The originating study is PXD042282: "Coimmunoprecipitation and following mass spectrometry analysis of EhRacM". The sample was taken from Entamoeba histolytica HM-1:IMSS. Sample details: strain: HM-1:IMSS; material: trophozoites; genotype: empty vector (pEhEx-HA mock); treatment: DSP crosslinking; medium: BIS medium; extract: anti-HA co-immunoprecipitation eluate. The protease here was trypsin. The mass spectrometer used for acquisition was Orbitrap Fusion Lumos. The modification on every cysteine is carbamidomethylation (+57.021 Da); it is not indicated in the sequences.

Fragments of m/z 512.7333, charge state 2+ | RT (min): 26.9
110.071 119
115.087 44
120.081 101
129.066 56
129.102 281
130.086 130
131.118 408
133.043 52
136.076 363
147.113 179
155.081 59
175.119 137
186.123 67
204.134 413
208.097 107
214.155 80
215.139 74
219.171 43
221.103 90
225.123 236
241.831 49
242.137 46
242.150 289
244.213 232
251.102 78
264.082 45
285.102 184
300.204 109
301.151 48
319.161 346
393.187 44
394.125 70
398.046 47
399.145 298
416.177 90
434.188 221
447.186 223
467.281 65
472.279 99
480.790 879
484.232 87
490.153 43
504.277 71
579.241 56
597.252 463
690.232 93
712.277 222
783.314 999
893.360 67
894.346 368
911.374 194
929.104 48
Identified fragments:
129.102 y1-18
130.086 y1-17
136.076 imm Y
147.113 y1
186.123 y2-18
204.134 y2
214.155 a2
225.123 b2-17
242.150 b2
301.151 y3-18
319.161 y3
394.125 int(DYD)
416.177 y4-18
434.188 y4
447.186 y8-18^2
579.241 y5-18
597.252 y5
712.277 y6
783.314 y7
893.360 y8-18
894.346 y8-17
911.374 y8
Candidate sequences:
#1 IQADYDDGK (0.99)
PTMs: none; Formula: C43H65N11O18; Monoisotopic mass: 1023.4509 Da; Explained intensity: 59%; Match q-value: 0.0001